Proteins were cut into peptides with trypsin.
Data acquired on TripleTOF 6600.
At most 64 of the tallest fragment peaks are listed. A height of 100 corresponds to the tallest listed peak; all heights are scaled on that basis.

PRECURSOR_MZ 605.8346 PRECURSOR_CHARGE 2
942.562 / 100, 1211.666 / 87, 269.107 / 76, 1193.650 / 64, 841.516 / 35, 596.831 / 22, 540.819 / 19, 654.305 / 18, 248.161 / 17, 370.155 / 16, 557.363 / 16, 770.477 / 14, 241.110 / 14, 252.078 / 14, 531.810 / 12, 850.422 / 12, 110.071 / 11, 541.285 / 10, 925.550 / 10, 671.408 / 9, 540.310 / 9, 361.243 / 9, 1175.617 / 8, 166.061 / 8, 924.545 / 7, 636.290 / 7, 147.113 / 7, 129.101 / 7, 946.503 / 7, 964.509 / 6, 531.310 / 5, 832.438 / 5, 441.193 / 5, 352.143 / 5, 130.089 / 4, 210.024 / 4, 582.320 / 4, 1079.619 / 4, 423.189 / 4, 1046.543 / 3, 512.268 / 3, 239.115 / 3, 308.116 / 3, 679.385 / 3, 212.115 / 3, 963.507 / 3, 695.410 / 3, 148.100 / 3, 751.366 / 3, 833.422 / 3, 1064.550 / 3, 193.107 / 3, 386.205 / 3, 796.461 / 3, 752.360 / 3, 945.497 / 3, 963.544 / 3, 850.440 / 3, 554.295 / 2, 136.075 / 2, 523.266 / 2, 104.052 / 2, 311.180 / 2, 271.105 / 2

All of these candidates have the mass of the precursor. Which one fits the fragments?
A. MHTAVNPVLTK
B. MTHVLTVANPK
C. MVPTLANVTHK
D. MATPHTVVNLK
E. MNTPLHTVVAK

Answer A: MHTAVNPVLTK.

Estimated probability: 0.99
Peaks accounted for:
y1	147.113
y2	248.161
y3	361.243
y5	557.363
y6	671.408
y7	770.477
y8	841.516
y9	942.562
y10	1079.619
y10^2	540.310
b2	269.107
b3	370.155
b4	441.193
b6	654.305
b7	751.366
b8	850.422
b9	963.507
b10	1064.550
y1-18	129.101
y9-18	924.545
y10-18^2	531.310
b3-18	352.143
b6-18	636.290
b9-18	945.497
b10-18	1046.543
a2	241.110
precursor-18^2	596.831
int(HT)	239.115
int(TAVN)	386.205
immonium M	104.052
immonium H	110.071